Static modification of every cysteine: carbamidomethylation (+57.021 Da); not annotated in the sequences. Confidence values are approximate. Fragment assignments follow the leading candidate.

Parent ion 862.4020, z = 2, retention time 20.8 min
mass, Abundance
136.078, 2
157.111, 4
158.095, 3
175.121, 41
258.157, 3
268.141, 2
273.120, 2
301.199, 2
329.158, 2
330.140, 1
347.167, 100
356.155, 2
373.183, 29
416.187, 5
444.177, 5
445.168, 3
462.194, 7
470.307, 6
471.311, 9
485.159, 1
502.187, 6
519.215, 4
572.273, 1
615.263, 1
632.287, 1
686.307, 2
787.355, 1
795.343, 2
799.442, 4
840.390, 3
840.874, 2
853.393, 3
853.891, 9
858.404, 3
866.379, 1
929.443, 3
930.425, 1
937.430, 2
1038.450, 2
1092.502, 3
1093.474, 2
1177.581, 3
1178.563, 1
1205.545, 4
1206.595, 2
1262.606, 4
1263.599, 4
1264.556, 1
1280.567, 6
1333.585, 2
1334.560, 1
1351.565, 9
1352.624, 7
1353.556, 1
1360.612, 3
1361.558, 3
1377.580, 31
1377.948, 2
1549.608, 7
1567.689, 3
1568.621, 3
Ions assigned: 158.10 is y1-NH3, 175.12 is y1, 795.34 is b6, 853.39 is precursor-H2O++, 853.89 is precursor-NH3++, 858.40 is y7, 866.38 is b7, 929.44 is y8, 937.43 is b8
Ranking:
1. QFQPM[Oxidation]FAAGMHRMR	0.90
Mods: oxidation on M5 | Mass error: -0.6 ppm | Intensity explained: 18% | Bonds covered: 4 of 13 | Protein: Sensor histidine kinase ZraS (zraS, Q8X614) | Order not shown by the fragments: Q1-F6, G9-M13
Apparently also in the isolation window: RTDAQNTAAYIGNGDR (2+), giving 347.17 is y3, 373.18 is b3, 572.27 is b5, 1092.50 is b10, 1262.61 is b12

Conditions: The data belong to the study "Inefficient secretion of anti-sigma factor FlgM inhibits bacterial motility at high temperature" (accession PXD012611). Organism: Escherichia coli. Experimental condition: run type: fraction series; material: cells; pool: peptides of all growth temperatures (37°C and 42°C); extract: high pH reversed-phase peptide fraction. The peptides result from digestion with trypsin. Acquired on Q Exactive.